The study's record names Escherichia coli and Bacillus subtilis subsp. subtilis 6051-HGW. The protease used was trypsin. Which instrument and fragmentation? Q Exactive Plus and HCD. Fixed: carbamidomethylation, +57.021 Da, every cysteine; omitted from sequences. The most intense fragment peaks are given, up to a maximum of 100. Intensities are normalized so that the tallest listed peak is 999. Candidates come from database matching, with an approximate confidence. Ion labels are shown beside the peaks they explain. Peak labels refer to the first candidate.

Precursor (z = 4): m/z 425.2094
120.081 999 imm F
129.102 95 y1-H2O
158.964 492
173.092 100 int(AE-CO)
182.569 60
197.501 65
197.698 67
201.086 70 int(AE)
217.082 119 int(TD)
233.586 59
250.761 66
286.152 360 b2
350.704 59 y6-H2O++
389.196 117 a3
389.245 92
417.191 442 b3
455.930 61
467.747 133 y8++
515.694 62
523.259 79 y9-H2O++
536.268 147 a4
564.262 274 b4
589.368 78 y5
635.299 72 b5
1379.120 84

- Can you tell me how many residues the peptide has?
  14 residues.

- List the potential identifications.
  {"REMFAETDETVNKK": "99%"}

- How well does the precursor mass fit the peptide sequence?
  Expected m/z 425.2095; deviation -0.3 ppm.